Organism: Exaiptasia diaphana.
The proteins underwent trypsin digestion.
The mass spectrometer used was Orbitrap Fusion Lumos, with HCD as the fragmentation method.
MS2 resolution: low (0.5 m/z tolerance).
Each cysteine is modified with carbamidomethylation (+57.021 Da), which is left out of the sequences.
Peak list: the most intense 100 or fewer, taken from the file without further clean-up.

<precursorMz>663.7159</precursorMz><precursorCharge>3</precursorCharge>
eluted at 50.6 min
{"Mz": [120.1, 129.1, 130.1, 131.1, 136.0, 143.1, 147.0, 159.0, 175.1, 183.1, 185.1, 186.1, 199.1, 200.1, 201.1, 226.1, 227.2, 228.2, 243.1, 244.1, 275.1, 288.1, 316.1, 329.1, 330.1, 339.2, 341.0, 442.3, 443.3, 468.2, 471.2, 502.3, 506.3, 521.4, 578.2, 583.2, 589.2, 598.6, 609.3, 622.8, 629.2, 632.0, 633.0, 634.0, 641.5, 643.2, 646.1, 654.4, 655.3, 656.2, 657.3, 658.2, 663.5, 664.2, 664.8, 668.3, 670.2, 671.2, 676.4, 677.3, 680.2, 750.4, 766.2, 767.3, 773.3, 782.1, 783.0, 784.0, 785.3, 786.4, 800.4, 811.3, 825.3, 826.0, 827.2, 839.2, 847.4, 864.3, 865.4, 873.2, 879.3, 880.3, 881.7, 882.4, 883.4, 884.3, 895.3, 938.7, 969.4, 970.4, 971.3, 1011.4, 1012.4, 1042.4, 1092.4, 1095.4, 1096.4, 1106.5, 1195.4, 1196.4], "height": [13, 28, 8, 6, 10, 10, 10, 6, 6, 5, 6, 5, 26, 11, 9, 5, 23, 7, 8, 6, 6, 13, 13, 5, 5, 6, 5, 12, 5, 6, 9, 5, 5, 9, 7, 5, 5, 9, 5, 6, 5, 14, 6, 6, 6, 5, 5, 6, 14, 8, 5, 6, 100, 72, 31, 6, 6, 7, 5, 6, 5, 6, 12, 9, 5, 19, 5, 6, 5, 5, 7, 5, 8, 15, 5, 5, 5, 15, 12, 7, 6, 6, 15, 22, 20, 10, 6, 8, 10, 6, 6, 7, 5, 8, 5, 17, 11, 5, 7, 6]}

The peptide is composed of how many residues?
18 amino acid residues.

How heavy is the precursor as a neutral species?
1988.126 Da = 3 × (m/z − 1.00728).

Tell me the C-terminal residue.
K, that is, lysine.

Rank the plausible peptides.
ILLSPLKEPDPDAEPVKK 0.99

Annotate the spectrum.
y1 147.0
y2 275.1
y4 471.2
y6 671.2
y7 786.4
y8^2 442.3
y10 1095.4
y14^2 782.1
y15^2 825.3
y16^2 882.4
y17^2 938.7
b2 227.2
b10 1106.5
b5-H2O 506.3
a2 199.1
y10+i 1096.4

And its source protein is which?
Enoyl reductase (ER) domain-containing protein (A0A913XHW3), residues 371 to 388.

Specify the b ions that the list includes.
b2 and b10.

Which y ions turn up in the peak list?
y1, y2, y4, y6, y7, y8, y10, y14, y15, y16 and y17.